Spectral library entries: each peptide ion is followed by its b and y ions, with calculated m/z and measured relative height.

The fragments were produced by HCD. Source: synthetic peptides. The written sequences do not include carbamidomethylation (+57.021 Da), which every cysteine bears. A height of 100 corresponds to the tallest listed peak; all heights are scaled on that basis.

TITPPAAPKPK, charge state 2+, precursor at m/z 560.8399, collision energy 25
147.113 2 y1
215.139 26 b2
244.166 2 y2
316.187 20 b3
354.724 7 y7^2+
403.250 100 y8^2+
453.774 58 y9^2+
469.313 3 y4
540.350 1 y5
611.388 1 y6
708.440 16 y7
805.493 43 y8
906.541 24 y9

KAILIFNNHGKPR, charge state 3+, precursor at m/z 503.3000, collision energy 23
175.119 3 y1
200.139 15 b2
272.172 9 y2
297.677 7 y5^2+
313.223 14 b3
354.699 4 y6^2+
400.267 3 y3
411.720 5 y7^2+
426.307 11 b4
457.288 23 y4
485.254 30 y8^2+
526.306 9 b9^2+
539.392 7 b5
541.796 42 y9^2+
594.347 5 y5
598.338 60 y10^2+
618.864 2 b11^2+
654.880 78 y11^2+
686.460 2 b6
690.399 100 y12^2+
822.433 2 y7
914.546 3 b8
969.501 3 y8
1108.626 1 b10

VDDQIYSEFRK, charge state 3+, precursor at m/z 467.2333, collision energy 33
147.113 14 y1
215.103 16 b2
303.214 11 y2
330.130 3 b3
333.682 4 y5^2+
415.214 7 y6^2+
450.282 27 y3
458.188 8 b4
471.756 4 y7^2+
535.785 3 y8^2+
571.272 2 b5
579.325 15 y4
593.299 7 y9^2+
650.812 18 y10^2+
666.357 68 y5
829.420 100 y6
942.504 31 y7

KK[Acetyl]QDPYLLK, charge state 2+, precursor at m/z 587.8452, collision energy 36
147.113 75 y1
260.197 65 y2
271.650 5 b4^2+
299.208 28 b2
320.177 16 b5^2+
373.281 27 y3
427.266 14 b3
523.798 2 y8^2+
536.344 8 y4
542.293 100 b4
633.397 96 y5
639.346 21 b5
748.424 12 y6
802.409 81 b6
876.483 13 y7
915.493 51 b7
1028.578 9 b8
1046.588 19 y8

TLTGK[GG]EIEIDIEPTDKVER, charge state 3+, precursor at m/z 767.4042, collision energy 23
175.119 5 y1
215.139 38 b2
266.166 3 y4^2+
304.162 12 y2
316.187 14 b3
422.730 29 y7^2+
487.251 5 y8^2+
531.325 4 y4
543.793 13 y9^2+
601.307 6 y10^2+
607.817 9 b10^2+
615.346 9 b5
646.352 1 y5
657.849 8 y11^2+
664.359 4 b11^2+
722.370 10 y12^2+
728.880 5 b12^2+
744.389 6 b6
747.400 5 y6
778.912 12 y13^2+
843.433 27 y14^2+
844.452 47 y7
857.473 6 b7
964.502 9 y15^2+
973.495 10 y8
986.515 8 b8
993.013 52 y16^2+
1043.537 100 y17^2+
1063.547 4 b18^2+
1086.579 4 y9
1099.599 4 b9
1201.606 4 y10
1214.626 10 b10
1327.710 3 b11
1456.753 4 b12

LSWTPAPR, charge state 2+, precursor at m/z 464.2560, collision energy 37
175.119 6 y1
201.123 8 b2
220.634 8 y4^2+
272.172 12 y2
343.209 6 y3
440.262 100 y4
541.309 28 y5
727.389 21 y6
814.421 21 y7